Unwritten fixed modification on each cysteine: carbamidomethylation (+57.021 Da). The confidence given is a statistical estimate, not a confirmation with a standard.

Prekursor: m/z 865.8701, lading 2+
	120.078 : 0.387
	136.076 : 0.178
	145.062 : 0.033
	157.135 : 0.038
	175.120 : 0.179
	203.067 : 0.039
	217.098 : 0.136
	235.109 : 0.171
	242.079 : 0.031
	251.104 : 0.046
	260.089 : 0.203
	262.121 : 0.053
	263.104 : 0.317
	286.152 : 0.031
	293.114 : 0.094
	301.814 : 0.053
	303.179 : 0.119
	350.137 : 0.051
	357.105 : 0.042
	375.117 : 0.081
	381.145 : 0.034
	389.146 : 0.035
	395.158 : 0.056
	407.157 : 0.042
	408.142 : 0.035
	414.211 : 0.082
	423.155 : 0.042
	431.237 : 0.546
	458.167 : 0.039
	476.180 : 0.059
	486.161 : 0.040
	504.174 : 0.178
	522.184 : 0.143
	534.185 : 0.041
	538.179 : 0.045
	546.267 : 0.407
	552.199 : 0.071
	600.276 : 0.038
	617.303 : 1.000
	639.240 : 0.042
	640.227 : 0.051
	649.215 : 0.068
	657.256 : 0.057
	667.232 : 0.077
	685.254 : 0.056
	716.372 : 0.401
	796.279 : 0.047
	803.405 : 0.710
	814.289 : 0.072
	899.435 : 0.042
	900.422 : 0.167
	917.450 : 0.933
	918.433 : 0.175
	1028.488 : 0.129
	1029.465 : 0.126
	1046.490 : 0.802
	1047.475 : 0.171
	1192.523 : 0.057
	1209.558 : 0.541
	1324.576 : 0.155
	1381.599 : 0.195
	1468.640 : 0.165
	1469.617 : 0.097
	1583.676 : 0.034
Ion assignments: 175.120: y1 +R | 303.179: y2 +Q | 431.237: y3 +Q | 546.267: y4 +D | 617.303: y5 +A | 716.372: y6 +V | 803.405: y7 +S | 917.450: y8 +N | 1046.490: y9 +E | 1209.558: y10 +Y | 1324.576: y11 +D | 1381.599: y12 +G | 1468.640: y13 +S | 1583.676: y14 +N(+0.98) | 263.104: b2 +FN(+0.98) | 350.137: b3 +S | 407.157: b4 +G | 522.184: b5 +D | 685.254: b6 +Y | 814.289: b7 +E | 286.152: y2-NH3 | 414.211: y3-NH3 | 600.276: y5-NH3 | 899.435: y8-H2O | 900.422: y8-NH3 | 1028.488: y9-H2O | 1029.465: y9-NH3 | 1192.523: y10-NH3 | 389.146: b4-H2O | 504.174: b5-H2O | 667.232: b6-H2O | 796.279: b7-H2O | 235.109: a2 | 657.256: a6 | 145.062: internal SG | 203.067: internal N(+0.98)S | 242.079: internal N(+0.98)SG-H2O | 260.089: internal N(+0.98)SG | 293.114: internal YE | 375.117: internal N(+0.98)SGD | 408.142: internal DYE | 423.155: internal SGDY | 136.076: Imm-Y
Assignment: FN(+0.98)SGDYENSVADQQR (99%)
Neutral mass: 1729.726 Da

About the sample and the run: The biological source of the sample is Sordaria macrospora. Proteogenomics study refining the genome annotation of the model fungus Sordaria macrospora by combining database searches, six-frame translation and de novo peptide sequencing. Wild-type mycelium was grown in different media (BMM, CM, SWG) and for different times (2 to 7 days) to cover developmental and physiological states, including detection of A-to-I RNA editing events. Recorded for this sample: strain: R19027 (wild type); genotype: wild type; genome: PRJNA391581; material: mycelium; time: 7 days; medium: BMM liquid medium; method: trypsin digestion, pH 8. The peptides come from proteins digested with trypsin.